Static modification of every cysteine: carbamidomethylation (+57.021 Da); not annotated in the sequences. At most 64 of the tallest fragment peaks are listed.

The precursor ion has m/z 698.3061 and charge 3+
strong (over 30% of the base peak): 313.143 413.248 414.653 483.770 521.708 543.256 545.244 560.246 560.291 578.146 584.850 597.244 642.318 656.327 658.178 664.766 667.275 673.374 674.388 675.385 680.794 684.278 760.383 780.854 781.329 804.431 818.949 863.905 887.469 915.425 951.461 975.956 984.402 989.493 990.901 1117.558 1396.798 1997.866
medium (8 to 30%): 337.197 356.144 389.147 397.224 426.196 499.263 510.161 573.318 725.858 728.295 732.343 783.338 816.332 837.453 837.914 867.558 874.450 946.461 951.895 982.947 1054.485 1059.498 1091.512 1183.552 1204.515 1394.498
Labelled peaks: 560.291 = y4, 673.374 = y5, 337.197 = y5^2, 804.431 = y6, 951.461 = y7, 781.329 = b7
Assignment: PSQMEHAMETM[+15.9949]MLTFHR
Match confidence: medium, 70%
Other candidates: PSQMEHAM[+15.9949]ETMMLTFHR [very low, 15%]; PSQMEHAMETMM[+15.9949]LTFHR [very low, 5%]
Protein match: Protein S100-A10 (S100a10, P08207)
Protein positions: 2-18
Taxon: Mus musculus

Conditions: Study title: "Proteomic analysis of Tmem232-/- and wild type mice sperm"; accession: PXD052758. The sample is from Mus musculus. Digestion enzyme: trypsin. Spectra from timsTOF Pro. These are deconvoluted peaks, so an ion of higher charge, the precursor included, can appear at its 1+ m/z.